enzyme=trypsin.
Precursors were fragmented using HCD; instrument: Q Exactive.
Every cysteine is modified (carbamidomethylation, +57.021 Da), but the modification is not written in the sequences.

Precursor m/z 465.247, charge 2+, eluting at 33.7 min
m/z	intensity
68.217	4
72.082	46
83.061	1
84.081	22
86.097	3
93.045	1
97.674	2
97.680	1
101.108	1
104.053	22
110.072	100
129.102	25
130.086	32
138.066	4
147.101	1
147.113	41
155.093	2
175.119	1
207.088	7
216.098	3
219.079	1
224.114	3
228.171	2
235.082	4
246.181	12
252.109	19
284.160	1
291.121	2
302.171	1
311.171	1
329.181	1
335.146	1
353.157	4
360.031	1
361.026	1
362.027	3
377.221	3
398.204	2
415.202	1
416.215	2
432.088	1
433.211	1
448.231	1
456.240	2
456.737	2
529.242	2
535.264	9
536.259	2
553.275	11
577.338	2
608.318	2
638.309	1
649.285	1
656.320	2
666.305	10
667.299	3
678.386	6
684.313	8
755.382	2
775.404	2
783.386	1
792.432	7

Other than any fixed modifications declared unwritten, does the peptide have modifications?
Nope.

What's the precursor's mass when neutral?
928.479 Da, the result of (m/z minus 1.00728) times 2.

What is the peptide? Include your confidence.
HNTLSMVK - 0.99

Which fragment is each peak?
110.07 is immonium H, 72.08 is immonium V, 147.11 is y1, 130.09 is y1-NH3, 129.10 is y1-H2O, 104.05 is immonium M, 84.08 is immonium K-NH3, 252.11 is b2, 246.18 is y2, 553.28 is b5, 666.31 is b6-H2O, 535.26 is b5-H2O, 684.31 is b6, 792.43 is y7, 678.39 is y6, 353.16 is b3, 235.08 is b2-NH3, 377.22 is y3, 86.10 is immonium L/I, 216.10 is internal NT, 224.11 is a2, 416.22 is internal NTLS, 656.32 is a6, 577.34 is y5, 755.38 is a7, 228.17 is y2-H2O, 456.74 is precursor-NH3^2, 775.40 is y7-NH3, 456.24 is precursor-H2O^2, 783.39 is b7, 448.23 is b4-H2O, 335.15 is b3-H2O, 302.17 is internal TLS, 219.08 is internal SM, 433.21 is internal TLSM, 101.11 is immonium K, 284.16 is internal TLS-H2O, 311.17 is internal NTL-H2O, 329.18 is internal NTL